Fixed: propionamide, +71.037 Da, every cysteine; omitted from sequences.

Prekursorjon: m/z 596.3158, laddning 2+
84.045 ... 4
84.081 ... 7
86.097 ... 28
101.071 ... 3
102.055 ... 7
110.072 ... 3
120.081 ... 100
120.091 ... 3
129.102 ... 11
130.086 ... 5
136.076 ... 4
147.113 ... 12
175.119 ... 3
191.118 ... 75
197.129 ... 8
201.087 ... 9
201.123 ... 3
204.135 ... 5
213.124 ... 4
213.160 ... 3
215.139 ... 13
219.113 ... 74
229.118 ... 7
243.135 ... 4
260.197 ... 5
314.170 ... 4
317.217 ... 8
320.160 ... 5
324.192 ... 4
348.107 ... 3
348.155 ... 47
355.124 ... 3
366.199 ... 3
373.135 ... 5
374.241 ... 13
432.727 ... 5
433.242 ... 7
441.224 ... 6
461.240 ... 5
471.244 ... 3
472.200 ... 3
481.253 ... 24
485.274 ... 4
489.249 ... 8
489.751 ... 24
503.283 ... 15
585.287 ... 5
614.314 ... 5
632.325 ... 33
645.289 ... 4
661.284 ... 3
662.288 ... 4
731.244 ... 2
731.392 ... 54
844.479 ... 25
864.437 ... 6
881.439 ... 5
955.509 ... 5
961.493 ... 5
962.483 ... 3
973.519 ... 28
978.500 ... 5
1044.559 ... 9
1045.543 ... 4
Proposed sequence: FAEIVEENLK
Certainty: 99%
Molecular formula: C54H86N12O18
Theoretical neutral mass: 1190.6183 Da
Precursor error: -1.1 ppm
Share of listed intensity explained: 80%
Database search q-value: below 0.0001
Organism: Bos taurus
Peak identities:
84.045 ... 4 imm. E-18
84.081 ... 7 imm. K-17
86.097 ... 28 imm. L/I
101.071 ... 3 unknown
102.055 ... 7 imm. E
110.072 ... 3 unknown
120.081 ... 100 imm. F
120.091 ... 3 unknown
129.102 ... 11 y1-18
130.086 ... 5 y1-17
136.076 ... 4 unknown
147.113 ... 12 y1
175.119 ... 3 unknown
191.118 ... 75 a2
197.129 ... 8 unknown
201.087 ... 9 int(AE)
201.123 ... 3 int(VE-28)
204.135 ... 5 unknown
213.124 ... 4 unknown
213.160 ... 3 int(IV)
215.139 ... 13 int(EI-28)
219.113 ... 74 b2
229.118 ... 7 int(VE)
243.135 ... 4 int(EI)
260.197 ... 5 y2
314.170 ... 4 int(AEI)
317.217 ... 8 unknown
320.160 ... 5 a3
324.192 ... 4 unknown
348.107 ... 3 unknown
348.155 ... 47 b3
355.124 ... 3 int(EEN-18)
366.199 ... 3 y6^2+
373.135 ... 5 int(EEN)
374.241 ... 13 y3
432.727 ... 5 unknown
433.242 ... 7 a4
441.224 ... 6 unknown
461.240 ... 5 b4
471.244 ... 3 int(EIVE)
472.200 ... 3 int(VEEN)
481.253 ... 24 unknown
485.274 ... 4 y4-18
489.249 ... 8 unknown
489.751 ... 24 unknown
503.283 ... 15 y4
585.287 ... 5 unknown
614.314 ... 5 y5-18
632.325 ... 33 y5
645.289 ... 4 unknown
661.284 ... 3 unknown
662.288 ... 4 unknown
731.244 ... 2 unknown
731.392 ... 54 y6
844.479 ... 25 y7
864.437 ... 6 unknown
881.439 ... 5 unknown
955.509 ... 5 y8-18
961.493 ... 5 unknown
962.483 ... 3 unknown
973.519 ... 28 y8
978.500 ... 5 unknown
1044.559 ... 9 y9
1045.543 ... 4 unknown

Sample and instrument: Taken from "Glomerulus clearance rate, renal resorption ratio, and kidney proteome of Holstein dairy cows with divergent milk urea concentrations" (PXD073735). Species sampled: Bos taurus. Sample details: strain: German Holstein; material: kidney cortex and medulla; medium: total mixed ration, 15% crude protein. Proteins were cut into peptides with trypsin. MS/MS acquired on Q Exactive HF.